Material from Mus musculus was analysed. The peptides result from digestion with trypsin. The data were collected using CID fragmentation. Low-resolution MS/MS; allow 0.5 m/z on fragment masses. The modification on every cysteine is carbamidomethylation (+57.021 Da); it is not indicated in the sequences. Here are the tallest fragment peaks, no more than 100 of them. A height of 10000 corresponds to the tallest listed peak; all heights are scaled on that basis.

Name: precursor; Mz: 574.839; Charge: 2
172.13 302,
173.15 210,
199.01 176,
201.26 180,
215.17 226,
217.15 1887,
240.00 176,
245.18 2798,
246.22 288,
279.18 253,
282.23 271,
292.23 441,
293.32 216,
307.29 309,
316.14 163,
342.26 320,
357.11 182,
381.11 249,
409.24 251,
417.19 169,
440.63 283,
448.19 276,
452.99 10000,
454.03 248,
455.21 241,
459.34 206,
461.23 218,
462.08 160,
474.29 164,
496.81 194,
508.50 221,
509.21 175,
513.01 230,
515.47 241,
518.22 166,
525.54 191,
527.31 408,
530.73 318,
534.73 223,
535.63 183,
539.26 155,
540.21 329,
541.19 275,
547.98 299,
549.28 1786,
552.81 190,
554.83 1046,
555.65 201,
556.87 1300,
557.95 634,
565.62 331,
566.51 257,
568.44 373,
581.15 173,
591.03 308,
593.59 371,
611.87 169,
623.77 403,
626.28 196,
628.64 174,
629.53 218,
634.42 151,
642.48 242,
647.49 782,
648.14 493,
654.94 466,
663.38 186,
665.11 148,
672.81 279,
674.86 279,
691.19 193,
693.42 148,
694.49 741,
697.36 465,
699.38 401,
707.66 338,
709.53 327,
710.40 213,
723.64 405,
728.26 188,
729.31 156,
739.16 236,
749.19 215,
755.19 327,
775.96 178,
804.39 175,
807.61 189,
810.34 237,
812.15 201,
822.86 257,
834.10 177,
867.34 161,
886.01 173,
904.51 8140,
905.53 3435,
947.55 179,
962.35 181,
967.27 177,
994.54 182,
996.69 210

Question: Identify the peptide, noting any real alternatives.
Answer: MLPLLEVAEK[Label:13C(6)] - very high, 99%

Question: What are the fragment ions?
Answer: 217.15 a2 | 245.18 b2 | 282.23 y2 | 342.26 b3 | 452.99 y8++ | 568.44 b5 | 694.49 y6 | 697.36 b6 | 904.51 y8 | 905.53 y8 M+1 | 996.69 b9

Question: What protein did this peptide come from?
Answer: Olfactomedin-like protein 3 (Olfml3, Q8BK62), residues 62 to 71.